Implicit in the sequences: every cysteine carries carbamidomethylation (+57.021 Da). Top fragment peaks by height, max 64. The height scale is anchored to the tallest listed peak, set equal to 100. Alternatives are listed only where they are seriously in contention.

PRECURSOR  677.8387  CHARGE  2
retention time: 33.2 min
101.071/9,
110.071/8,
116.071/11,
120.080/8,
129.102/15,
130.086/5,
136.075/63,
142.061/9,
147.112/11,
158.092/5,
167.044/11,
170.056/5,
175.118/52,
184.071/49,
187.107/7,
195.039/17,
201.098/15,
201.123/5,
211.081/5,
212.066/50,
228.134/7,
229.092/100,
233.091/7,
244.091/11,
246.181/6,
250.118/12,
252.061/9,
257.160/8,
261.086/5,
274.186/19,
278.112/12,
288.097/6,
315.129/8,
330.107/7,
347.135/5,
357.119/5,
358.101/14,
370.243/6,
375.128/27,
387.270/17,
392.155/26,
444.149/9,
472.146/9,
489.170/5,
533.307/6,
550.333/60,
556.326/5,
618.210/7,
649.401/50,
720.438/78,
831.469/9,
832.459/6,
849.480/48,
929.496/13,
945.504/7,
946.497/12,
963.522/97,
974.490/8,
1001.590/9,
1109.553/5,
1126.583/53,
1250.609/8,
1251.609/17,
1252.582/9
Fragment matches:
175.118 y1 +R
274.186 y2 +V
387.270 y3 +L
550.333 y4 +Y
649.401 y5 +V
720.438 y6 +A
849.480 y7 +E
963.522 y8 +N
1126.583 y9 +Y
229.092 b2 +NN
392.155 b3 +Y
158.092 y1-NH3
257.160 y2-NH3
370.243 y3-NH3
533.307 y4-NH3
831.469 y7-H2O
832.459 y7-NH3
945.504 y8-H2O
946.497 y8-NH3
1109.553 y9-NH3
211.081 b2-H2O
212.066 b2-NH3
375.128 b3-NH3
489.170 b4-NH3
618.210 b5-NH3
201.098 a2
244.091 internal NE
250.118 internal NY-CO
278.112 internal NY
315.129 internal NEA
136.075 immonium Y
Proposed sequence: NNYNEAVYLVR
Est. probability: 99%
Formula: C60H91N17O19 | Precursor error: -3.6 ppm | Bonds covered: 9 of 10 | Species: Homo sapiens | Precursor neutral mass: 1353.663 Da

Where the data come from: Source species: Homo sapiens. Experimental condition: run type: fraction series; strain: HCCLM3; material: cells; health: hepatocellular carcinoma; method: Q Exactive, data-dependent LC-MS/MS. Acquired with HCD fragmentation.